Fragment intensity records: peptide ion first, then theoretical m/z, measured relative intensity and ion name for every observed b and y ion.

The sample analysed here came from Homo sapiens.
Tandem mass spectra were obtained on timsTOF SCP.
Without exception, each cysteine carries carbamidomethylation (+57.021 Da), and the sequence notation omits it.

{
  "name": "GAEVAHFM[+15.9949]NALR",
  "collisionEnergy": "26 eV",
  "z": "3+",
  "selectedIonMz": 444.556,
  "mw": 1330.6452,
  "x": [288.2030, 359.2401, 384.1971, 452.7265, 473.2831, 488.2451, 537.7793, 565.2729, 602.3006, 620.3185, 767.3868, 904.4458, 975.4829],
  "intensity": [524, 419, 746, 537, 444, 950, 999, 333, 271, 512, 382, 456, 154],
  "assignment": ["y_2", "y_3", "y_6 2+", "y_7 2+", "y_4", "y_8 2+", "y_9 2+", "b_6", "y_10 2+", "y_5", "y_6", "y_7", "y_8"]
}

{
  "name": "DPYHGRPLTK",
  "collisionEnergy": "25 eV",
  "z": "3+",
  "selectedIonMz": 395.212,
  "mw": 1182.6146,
  "x": [248.1605, 336.2136, 361.2445, 404.7430, 458.2973, 468.7379, 486.2747, 519.2618, 534.8011, 614.3984, 671.4199, 808.4788, 823.3846],
  "intensity": [397, 370, 245, 999, 308, 285, 575, 544, 352, 290, 651, 219, 227],
  "assignment": ["y_2", "y_6 2+", "y_3", "y_7 2+", "y_4", "b_8 2+", "y_8 2+", "b_9 2+", "y_9 2+", "y_5", "y_6", "y_7", "b_7"]
}

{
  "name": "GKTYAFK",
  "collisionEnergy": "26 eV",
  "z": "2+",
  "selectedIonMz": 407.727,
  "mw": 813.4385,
  "x": [294.1812, 365.2183, 521.2719, 528.2817, 629.3293, 668.3402, 757.4243],
  "intensity": [512, 577, 495, 999, 715, 463, 479],
  "assignment": ["y_2", "y_3", "b_5", "y_4", "y_5", "b_6", "y_6"]
}

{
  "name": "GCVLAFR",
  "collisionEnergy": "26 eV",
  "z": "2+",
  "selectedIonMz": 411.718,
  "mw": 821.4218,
  "x": [218.0594, 322.1874, 393.2245, 506.3085, 605.3770],
  "intensity": [310, 247, 756, 585, 999],
  "assignment": ["b_2", "y_2", "y_3", "y_4", "y_5"]
}